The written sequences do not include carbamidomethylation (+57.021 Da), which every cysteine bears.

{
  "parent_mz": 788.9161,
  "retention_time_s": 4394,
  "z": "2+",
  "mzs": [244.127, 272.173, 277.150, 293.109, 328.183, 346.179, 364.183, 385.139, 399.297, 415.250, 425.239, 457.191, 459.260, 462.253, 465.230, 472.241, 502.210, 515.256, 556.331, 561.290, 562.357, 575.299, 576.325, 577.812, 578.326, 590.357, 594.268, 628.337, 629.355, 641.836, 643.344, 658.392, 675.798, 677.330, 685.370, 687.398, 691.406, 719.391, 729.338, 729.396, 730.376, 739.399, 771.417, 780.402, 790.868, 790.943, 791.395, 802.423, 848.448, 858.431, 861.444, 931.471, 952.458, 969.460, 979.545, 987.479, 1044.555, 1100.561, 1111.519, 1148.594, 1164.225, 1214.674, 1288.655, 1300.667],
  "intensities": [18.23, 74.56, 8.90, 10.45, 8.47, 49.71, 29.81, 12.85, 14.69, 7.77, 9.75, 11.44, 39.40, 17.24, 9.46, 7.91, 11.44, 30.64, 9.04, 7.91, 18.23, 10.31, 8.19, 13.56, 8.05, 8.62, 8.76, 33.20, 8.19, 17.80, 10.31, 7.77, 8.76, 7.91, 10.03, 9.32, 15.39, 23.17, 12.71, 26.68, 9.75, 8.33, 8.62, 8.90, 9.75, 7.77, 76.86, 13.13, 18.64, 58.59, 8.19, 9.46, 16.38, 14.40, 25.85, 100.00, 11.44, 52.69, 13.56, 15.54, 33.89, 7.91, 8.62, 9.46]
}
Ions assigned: y2 272.173 | y4 515.256 | y5 628.337 | y6 729.396 | y7 858.431 | y8 987.479 | y9 1100.561 | y11 1300.667 | b2 277.150 | b3 364.183 | b5 590.357 | b6 719.391 | b7 848.448 | y8-H2O 969.460 | y11-H2O^2+ 641.836 | b3-H2O 346.179 | b4-H2O 459.260 | b8-H2O 931.471 | b9-H2O 1044.555 | b11-NH3 1288.655 | a5 562.357 | a6 691.406 | p-NH3^2+ 780.402 | internal ETIQ 472.241
Proposed sequence: YLSLLEETIQDPR
Est. probability: 0.99
Alternatives: nothing close
Error: +2.0 ppm; Share of listed intensity explained: 56%; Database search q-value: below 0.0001; Measured neutral mass: 1575.818 Da

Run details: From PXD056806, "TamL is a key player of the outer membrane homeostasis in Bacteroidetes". The sample was sourced from Flavobacterium johnsoniae. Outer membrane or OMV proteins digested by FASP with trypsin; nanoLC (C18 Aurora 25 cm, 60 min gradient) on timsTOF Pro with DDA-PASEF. Sample conditions: medium: CYE medium. Proteins were cut into peptides with trypsin. Source instrument: timsTOF Pro.